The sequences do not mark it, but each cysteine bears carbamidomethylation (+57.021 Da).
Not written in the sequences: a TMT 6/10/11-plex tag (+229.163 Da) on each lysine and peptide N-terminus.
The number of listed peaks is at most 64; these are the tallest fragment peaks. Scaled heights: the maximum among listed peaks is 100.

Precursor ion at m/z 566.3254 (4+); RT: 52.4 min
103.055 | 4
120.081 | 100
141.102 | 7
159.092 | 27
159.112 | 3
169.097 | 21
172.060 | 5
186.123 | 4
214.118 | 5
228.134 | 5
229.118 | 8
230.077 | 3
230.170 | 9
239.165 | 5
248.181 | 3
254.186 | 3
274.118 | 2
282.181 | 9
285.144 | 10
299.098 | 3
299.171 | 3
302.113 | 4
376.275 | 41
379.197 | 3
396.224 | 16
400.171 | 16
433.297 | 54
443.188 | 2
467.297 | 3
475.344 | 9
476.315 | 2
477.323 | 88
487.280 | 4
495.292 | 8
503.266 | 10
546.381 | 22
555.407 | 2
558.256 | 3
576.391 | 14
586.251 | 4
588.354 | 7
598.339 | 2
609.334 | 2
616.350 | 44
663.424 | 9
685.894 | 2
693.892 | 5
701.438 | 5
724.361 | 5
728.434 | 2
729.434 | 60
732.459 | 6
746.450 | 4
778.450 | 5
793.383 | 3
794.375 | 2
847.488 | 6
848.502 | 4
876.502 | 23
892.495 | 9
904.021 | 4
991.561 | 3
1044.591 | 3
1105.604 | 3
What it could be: {"EGSLLFPAINVNDSVTK": "confident, 99%"}
Modified residues: only the fixed ones | Molecular formula: C96[13C]8H170N22[15N]2O31 | Mass error: +2.3 ppm | Matched intensity: 71% | Bonds covered: 13 of 16 | Neutral mass: 2261.272 Da | Order taken from the database: E1-S3, P7-A8
Assignments:
- 120.08: F immonium
- 141.10: int PA-CO
- 169.10: int PA
- 186.12: int NV-CO
- 214.12: int NV
- 228.13: int IN
- 230.08: int ND
- 230.17: intact tag
- 239.17: y(2)^2
- 282.18: int PAI
- 299.17: int AIN
- 376.28: y(1)
- 396.22: int PAIN
- 443.19: int NVND
- 477.32: y(2)
- 487.28: y(7)-H2O^2
- 495.29: int PAINV
- 503.27: b(3)
- 576.39: y(3)
- 588.35: a(4)
- 598.34: b(4)-H2O
- 609.33: int PAINVN
- 616.35: b(4)
- 663.42: y(4)
- 693.89: y(11)^2
- 701.44: a(5)
- 729.43: b(5)
- 778.45: y(5)
- 848.50: a(6)
- 876.50: b(6)
- 892.50: y(6)
- 991.56: y(7)
- 1044.59: b(8)
- 1105.60: y(8)

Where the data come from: The sample was sourced from Oceanidesulfovibrio marinus. Sample details: run type: fraction series; strain: CS1; material: cells. The protease used was trypsin. Precursors were fragmented using HCD; instrument: Q Exactive Plus.